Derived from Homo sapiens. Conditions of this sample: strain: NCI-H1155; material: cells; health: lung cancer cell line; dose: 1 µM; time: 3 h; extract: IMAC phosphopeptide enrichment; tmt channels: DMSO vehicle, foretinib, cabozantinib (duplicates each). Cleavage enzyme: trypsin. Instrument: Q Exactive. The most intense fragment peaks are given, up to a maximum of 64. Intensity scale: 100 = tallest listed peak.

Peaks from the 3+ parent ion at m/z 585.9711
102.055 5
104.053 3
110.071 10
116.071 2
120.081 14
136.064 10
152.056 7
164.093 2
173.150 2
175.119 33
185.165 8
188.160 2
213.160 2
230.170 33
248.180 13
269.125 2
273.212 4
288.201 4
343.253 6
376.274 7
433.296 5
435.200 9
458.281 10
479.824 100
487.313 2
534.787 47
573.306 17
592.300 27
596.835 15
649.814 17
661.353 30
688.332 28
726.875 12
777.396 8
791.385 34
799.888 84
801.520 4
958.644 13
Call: [+229.1629]-LDDDFK[+229.1629]EMER - very high, 99%
Calculated mass: 1754.8915 Da; Matched intensity: 48%; Bonds covered: 8 of 9; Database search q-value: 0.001; Measured neutral mass: 1754.891 Da; Residues whose order the peaks leave open: F5-K6
Annotated peaks: 102.055: imm. E, 104.053: imm. M, 120.081: imm. F, 175.119: y1, 230.170: whole tag, 343.253: b1, 435.200: y3, 458.281: b2, 534.787: y6²⁺, 573.306: b3, 592.300: y7²⁺, 596.835: b6²⁺, 649.814: y8²⁺, 661.353: b7²⁺, 688.332: b4, 726.875: b8²⁺